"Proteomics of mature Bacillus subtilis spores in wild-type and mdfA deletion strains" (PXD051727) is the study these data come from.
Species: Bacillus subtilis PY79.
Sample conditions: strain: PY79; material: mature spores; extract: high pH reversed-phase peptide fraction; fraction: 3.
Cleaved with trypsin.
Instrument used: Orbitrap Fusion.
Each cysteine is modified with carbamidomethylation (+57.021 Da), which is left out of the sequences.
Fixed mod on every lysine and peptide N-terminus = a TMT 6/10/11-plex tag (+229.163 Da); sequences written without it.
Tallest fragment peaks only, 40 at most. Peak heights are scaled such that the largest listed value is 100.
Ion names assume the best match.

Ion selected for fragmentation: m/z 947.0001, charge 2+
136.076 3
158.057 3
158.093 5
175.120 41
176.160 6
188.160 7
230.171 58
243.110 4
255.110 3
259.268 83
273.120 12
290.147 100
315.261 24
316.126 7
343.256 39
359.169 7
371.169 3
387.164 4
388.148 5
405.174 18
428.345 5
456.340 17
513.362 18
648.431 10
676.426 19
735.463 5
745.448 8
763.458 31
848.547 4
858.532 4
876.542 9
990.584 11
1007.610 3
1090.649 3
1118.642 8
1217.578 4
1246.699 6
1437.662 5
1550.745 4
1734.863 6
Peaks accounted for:
* 175.120 = y1
* 290.147 = y2
* 405.174 = y3
* 1217.578 = y10
* 1437.662 = y12
* 1550.745 = y13
* 343.256 = b1
* 456.340 = b2
* 513.362 = b3
* 676.426 = b4
* 763.458 = b5
* 876.542 = b6
* 990.584 = b7
* 1118.642 = b8
* 1246.699 = b9
* 158.093 = y1-NH3
* 273.120 = y2-NH3
* 387.164 = y3-H2O
* 388.148 = y3-NH3
* 745.448 = b5-H2O
* 858.532 = b6-H2O
* 315.261 = a1
* 428.345 = a2
* 648.431 = a4
* 735.463 = a5
* 848.547 = a6
* 1090.649 = a8
* 243.110 = int(NQ)
* 371.169 = int(NQQ)
* 136.076 = imm. Y
* 230.171 = intact tag
First choice: LLGYSINQQIEN(+0.98)DR
Posterior probability: 99%
Elemental formula: C79[13C]4H134N21[15N]O28
Calculated mass: 1891.9842 Da
Precursor mass error: +0.7 ppm
Matched intensity: 79%
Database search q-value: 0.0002
Source protein: Global transcriptional regulator CodY (codY, P39779)
Residues: 48-61
Protein's organism: Bacillus subtilis
Neutral mass: 1891.986 Da
Order taken from the database: I10-E11